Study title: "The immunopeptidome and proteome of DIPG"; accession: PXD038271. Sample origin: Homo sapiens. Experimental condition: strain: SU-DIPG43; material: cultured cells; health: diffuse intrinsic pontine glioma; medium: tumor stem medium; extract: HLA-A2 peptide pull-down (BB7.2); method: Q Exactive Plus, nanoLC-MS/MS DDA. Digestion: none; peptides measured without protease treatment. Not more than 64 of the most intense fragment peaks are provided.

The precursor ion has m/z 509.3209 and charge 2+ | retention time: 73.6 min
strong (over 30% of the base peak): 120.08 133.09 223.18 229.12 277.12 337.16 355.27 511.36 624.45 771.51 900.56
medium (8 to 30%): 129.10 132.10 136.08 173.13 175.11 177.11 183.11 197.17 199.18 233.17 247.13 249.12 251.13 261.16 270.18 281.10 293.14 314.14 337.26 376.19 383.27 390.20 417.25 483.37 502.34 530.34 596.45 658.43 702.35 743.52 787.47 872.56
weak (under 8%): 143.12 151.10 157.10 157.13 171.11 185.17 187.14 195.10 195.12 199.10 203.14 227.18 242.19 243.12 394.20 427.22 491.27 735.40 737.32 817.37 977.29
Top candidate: KLIGVLFEV
Match confidence: very strong
Other possibilities: none
PTMs: none; Formula: C50H84N10O12; Precursor error: +0.2 ppm; Explained intensity: 48%; Bond coverage: 6 of 8; Protein: Ral GTPase-activating protein subunit beta (RALGAPB, Q86X10); Organism: Homo sapiens; Neutral mass: 1016.627 Da
Ions assigned:
m/z 229.12: y(2)-18
m/z 242.19: b(2)
m/z 247.13: y(2)
m/z 270.18: IGV internal
m/z 337.26: b(3)-18
m/z 355.27: b(3)
m/z 376.19: y(3)-18
m/z 383.27: LIGV internal
m/z 390.20: LFE internal
m/z 394.20: y(3)
m/z 417.25: GVLF internal
m/z 483.37: a(5)
m/z 511.36: b(5)
m/z 596.45: a(6)
m/z 624.45: b(6)
m/z 743.52: a(7)
m/z 771.51: b(7)
m/z 872.56: a(8)
m/z 900.56: b(8)